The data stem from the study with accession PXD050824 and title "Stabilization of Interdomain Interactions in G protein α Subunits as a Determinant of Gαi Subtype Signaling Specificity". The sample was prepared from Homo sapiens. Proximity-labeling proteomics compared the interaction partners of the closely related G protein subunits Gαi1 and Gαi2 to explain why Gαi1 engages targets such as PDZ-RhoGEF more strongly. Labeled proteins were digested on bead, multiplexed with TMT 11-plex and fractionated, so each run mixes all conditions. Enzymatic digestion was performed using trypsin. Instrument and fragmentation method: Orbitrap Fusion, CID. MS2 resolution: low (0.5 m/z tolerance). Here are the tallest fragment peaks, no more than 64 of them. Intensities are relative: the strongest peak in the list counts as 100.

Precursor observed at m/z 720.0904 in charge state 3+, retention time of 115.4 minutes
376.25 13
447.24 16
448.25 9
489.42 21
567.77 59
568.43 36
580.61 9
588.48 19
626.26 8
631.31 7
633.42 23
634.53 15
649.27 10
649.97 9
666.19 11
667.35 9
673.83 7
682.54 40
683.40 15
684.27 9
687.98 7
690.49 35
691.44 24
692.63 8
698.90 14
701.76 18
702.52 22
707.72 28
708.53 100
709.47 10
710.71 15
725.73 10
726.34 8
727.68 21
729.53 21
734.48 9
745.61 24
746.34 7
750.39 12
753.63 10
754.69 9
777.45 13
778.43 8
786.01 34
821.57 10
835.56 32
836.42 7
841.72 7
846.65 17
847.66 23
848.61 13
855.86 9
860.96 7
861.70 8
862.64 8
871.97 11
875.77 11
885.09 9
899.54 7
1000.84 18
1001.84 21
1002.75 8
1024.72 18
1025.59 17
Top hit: (tmt)-YK(tmt)APTDYC(cam)LVLK(tmt)
Reliability: 99%
Elemental formula: C92[13C]12H167N18[15N]3O25S
Theoretical neutral mass: 2157.2476 Da
Mass error: +0.8 ppm
Protein match: Ras-associated and pleckstrin homology domains-containing protein 1 (RAPH1, Q70E73)
Position in protein: 460-471
Taxon: Homo sapiens
Peak labels:
376.25 13 y1
447.24 16 ?
448.25 9 ?
489.42 21 y2
567.77 59 b6²⁺
568.43 36 ?
580.61 9 ?
588.48 19 y3
626.26 8 ?
631.31 7 ?
633.42 23 ?
634.53 15 ?
649.27 10 ?
649.97 9 ?
666.19 11 ?
667.35 9 ?
673.83 7 ?
682.54 40 ?
683.40 15 ?
684.27 9 ?
687.98 7 ?
690.49 35 ?
691.44 24 ?
692.63 8 ?
698.90 14 ?
701.76 18 y4
702.52 22 ?
707.72 28 ?
708.53 100 ?
709.47 10 ?
710.71 15 ?
725.73 10 ?
726.34 8 ?
727.68 21 ?
729.53 21 b8²⁺
734.48 9 ?
745.61 24 ?
746.34 7 ?
750.39 12 ?
753.63 10 ?
754.69 9 ?
777.45 13 ?
778.43 8 ?
786.01 34 b9²⁺
821.57 10 b3
835.56 32 b10²⁺
836.42 7 ?
841.72 7 ?
846.65 17 ?
847.66 23 ?
848.61 13 ?
855.86 9 ?
860.96 7 ?
861.70 8 y5
862.64 8 ?
871.97 11 ?
875.77 11 ?
885.09 9 ?
899.54 7 ?
1000.84 18 ?
1001.84 21 ?
1002.75 8 ?
1024.72 18 y6
1025.59 17 ?